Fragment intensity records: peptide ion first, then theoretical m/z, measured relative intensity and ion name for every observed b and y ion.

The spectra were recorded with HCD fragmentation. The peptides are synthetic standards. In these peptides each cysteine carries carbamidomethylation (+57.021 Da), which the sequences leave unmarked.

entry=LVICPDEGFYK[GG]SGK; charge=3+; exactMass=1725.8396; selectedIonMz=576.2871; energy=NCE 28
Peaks
#1 147.113: 4 [y1]
#2 204.134: 5 [y2]
#3 213.160: 51 [b2]
#4 291.166: 19 [y3]
#5 326.244: 6 [b3]
#6 348.687: 7 [y5++]
#7 422.222: 5 [y6++]
#8 450.732: 3 [y7++]
#9 486.274: 8 [b4]
#10 515.254: 2 [y8++]
#11 533.304: 25 [y4]
#12 572.767: 2 [y9++]
#13 621.293: 100 [y10++]
#14 696.367: 38 [y5]
#15 698.354: 5 [b6]
#16 701.309: 76 [y11++]
#17 757.851: 20 [y12++]
#18 807.385: 6 [y13++]
#19 827.397: 1 [b7]
#20 843.436: 8 [y6]
#21 884.418: 9 [b8]
#22 900.457: 19 [y7]
#23 1029.500: 8 [y8]
#24 1031.487: 3 [b9]
#25 1144.527: 5 [y9]
#26 1241.580: 60 [y10]
#27 1401.610: 1 [y11]

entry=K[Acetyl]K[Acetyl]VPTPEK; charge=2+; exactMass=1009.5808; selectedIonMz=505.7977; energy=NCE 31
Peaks
#1 147.113: 24 [y1]
#2 276.155: 7 [y2]
#3 319.697: 2 [b5++]
#4 341.218: 85 [b2]
#5 373.208: 100 [y3]
#6 440.287: 88 [b3]
#7 474.256: 11 [y4]
#8 537.340: 1 [b4]
#9 571.309: 79 [y5]
#10 638.387: 18 [b5]
#11 670.377: 70 [y6]
#12 840.483: 17 [y7]
#13 864.483: 3 [b7]

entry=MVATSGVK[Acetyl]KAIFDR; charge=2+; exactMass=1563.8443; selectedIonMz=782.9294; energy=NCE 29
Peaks
#1 175.119: 53 [y1]
#2 231.116: 69 [b2]
#3 290.146: 3 [y2]
#4 302.153: 35 [b3]
#5 403.201: 13 [b4]
#6 437.214: 36 [y3]
#7 460.272: 3 [y7++]
#8 509.806: 9 [y8++]
#9 538.317: 17 [y9++]
#10 547.254: 4 [b6]
#11 550.298: 22 [y4]
#12 581.833: 29 [y10++]
#13 621.336: 50 [y5]
#14 632.356: 60 [y11++]
#15 646.323: 5 [b7]
#16 667.875: 100 [y12++]
#17 717.409: 32 [y13++]
#18 749.430: 41 [y6]
#19 816.428: 3 [b8]
#20 919.536: 52 [y7]
#21 1015.560: 10 [b10]
#22 1018.604: 15 [y8]
#23 1075.626: 50 [y9]
#24 1128.645: 8 [b11]
#25 1162.658: 62 [y10]
#26 1263.706: 37 [y11]
#27 1334.743: 54 [y12]
#28 1390.740: 8 [b13]

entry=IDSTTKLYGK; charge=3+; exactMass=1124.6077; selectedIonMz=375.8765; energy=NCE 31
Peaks
#1 147.113: 39 [y1]
#2 204.134: 86 [y2]
#3 229.118: 16 [b2]
#4 304.692: 6 [y5++]
#5 355.216: 13 [y6++]
#6 367.198: 100 [y3]
#7 380.216: 3 [b7++]
#8 405.740: 32 [y7++]
#9 449.256: 40 [y8++]
#10 480.282: 75 [y4]
#11 490.258: 5 [b9++]
#12 506.769: 37 [y9++]
#13 608.377: 56 [y5]
#14 646.341: 20 [b6]
#15 709.424: 77 [y6]
#16 810.472: 38 [y7]
#17 897.504: 2 [y8]

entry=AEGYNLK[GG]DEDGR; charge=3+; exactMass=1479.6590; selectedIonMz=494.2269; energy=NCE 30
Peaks
#1 175.119: 11 [y1]
#2 201.087: 51 [b2]
#3 232.140: 59 [y2]
#4 258.108: 9 [b3]
#5 347.167: 39 [y3]
#6 417.191: 17 [y6++]
#7 421.172: 2 [b4]
#8 473.733: 23 [y7++]
#9 476.210: 41 [y4]
#10 530.755: 22 [y8++]
#11 535.215: 3 [b5]
#12 591.237: 100 [y5]
#13 612.286: 14 [y9++]
#14 640.797: 26 [y10++]
#15 648.299: 10 [b6]
#16 705.318: 5 [y11++]
#17 833.375: 50 [y6]
#18 946.459: 23 [y7]
#19 1060.502: 15 [y8]

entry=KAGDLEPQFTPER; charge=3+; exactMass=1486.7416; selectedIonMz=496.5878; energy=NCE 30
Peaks
#1 175.119: 16 [y1]
#2 201.111: 10 [y3++]
#3 251.635: 4 [y4++]
#4 304.162: 1 [y2]
#5 372.188: 13 [b4]
#6 401.214: 60 [y3]
#7 420.217: 4 [b8++]
#8 437.725: 47 [y7++]
#9 485.272: 25 [b5]
#10 502.262: 47 [y4]
#11 544.275: 2 [b10++]
#12 614.314: 85 [b6]
#13 649.330: 100 [y5]
#14 711.367: 8 [b7]
#15 777.389: 18 [y6]
#16 839.426: 29 [b8]
#17 874.442: 19 [y7]
#18 986.494: 5 [b9]

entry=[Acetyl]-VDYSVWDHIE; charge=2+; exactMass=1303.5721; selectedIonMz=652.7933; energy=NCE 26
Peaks
#1 148.060: 13 [y1]
#2 257.113: 27 [b2]
#3 261.145: 6 [y2]
#4 398.203: 23 [y3]
#5 420.177: 29 [b3]
#6 507.209: 20 [b4]
#7 513.230: 30 [y4]
#8 524.740: 17 [y8++]
#9 582.254: 5 [y9++]
#10 606.277: 2 [b5]
#11 699.310: 100 [y5]
#12 792.356: 3 [b6]
#13 798.378: 48 [y6]
#14 885.410: 93 [y7]
#15 1044.442: 7 [b8]
#16 1048.473: 17 [y8]
#17 1157.526: 8 [b9]
#18 1163.500: 34 [y9]